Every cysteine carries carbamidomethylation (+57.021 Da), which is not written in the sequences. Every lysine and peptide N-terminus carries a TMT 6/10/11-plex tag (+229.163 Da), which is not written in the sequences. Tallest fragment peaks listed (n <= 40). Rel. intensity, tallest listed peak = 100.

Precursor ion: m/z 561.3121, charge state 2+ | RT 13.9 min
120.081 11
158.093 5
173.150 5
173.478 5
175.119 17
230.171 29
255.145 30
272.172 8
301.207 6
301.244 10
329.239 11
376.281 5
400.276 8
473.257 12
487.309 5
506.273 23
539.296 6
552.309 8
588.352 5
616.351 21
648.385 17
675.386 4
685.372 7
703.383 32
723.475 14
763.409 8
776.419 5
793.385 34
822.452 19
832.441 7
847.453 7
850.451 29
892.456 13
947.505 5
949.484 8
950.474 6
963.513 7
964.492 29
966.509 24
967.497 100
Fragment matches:
175.12  y1
272.17  y2
506.27  y4
793.39  y7
329.24  b1
487.31  b3
616.35  b4
703.38  b5
850.45  b6
947.51  b7
158.09  y1-NH3
255.15  y2-NH3
685.37  b5-H2O
832.44  b6-H2O
301.24  a1
588.35  a4
675.39  a5
822.45  a6
552.31  prec-H2O^2+
120.08  immonium F
230.17  cleaved tag
Peptide call: VGTESFPR
Confidence: almost certain
Other contenders: none found
Molecular formula: C47[13C]4H81N12[15N]O15
Theoretical neutral mass: 1120.6080 Da
Intensity explained: 53%
Bond coverage: 6 of 7
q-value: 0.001
Protein: Beta-ureidopropionase (CHLRE_01g022650v5, A8HPY4)
Taxon: Chlamydomonas reinhardtii
Measured neutral mass: 1120.610 Da

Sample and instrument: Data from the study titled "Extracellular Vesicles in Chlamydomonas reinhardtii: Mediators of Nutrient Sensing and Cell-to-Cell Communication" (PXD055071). Sample organism: Chlamydomonas reinhardtii. The sample: material: extracellular vesicles from culture medium. Protease: trypsin. Which instrument and fragmentation? Orbitrap Fusion and HCD.